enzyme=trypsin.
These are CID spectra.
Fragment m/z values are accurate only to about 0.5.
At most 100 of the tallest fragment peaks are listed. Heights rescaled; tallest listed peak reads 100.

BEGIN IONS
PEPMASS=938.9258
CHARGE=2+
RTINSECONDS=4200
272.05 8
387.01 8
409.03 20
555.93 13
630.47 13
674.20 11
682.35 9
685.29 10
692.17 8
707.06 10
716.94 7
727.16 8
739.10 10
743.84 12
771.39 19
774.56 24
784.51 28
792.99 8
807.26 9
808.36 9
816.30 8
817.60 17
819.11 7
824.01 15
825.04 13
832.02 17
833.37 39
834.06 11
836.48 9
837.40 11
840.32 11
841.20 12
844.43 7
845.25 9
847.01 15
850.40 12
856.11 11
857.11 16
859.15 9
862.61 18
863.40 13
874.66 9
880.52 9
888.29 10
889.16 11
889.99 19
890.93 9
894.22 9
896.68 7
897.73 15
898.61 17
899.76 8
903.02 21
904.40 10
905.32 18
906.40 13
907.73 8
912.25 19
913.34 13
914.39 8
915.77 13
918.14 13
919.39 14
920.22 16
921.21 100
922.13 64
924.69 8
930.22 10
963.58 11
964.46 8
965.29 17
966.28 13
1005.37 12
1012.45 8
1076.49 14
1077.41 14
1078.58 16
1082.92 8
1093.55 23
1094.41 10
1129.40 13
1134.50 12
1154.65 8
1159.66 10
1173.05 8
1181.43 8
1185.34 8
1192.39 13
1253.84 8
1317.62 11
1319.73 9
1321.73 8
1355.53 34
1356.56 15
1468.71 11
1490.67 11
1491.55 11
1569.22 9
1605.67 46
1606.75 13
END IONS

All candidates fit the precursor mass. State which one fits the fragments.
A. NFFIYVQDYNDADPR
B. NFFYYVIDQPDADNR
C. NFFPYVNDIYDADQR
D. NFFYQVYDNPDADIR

Best fit: A
Matched b and y ions stand at 15 for A, 5 for B, 4 for C and 6 for D.

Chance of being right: 99%
Interpreted peaks: 1605.67 -> b13+ | 833.37 -> y7-NH3+ | 1355.53 -> y11+ | 784.51 -> b6+ | 1093.55 -> y9+ | 409.03 -> b3+ | 912.25 -> b7+ | 965.29 -> y8+ | 1356.56 -> y11+ isotope | 1192.39 -> y10+ | 966.28 -> y8+ isotope | 1606.75 -> b13+ isotope | 913.34 -> b7+ isotope | 850.40 -> y7+ | 1491.55 -> b12+ isotope | 1490.67 -> b12+ | 1468.71 -> y12+ | 685.29 -> b5+ | 1094.41 -> y9+ isotope | 272.05 -> y2+ | 387.01 -> y3+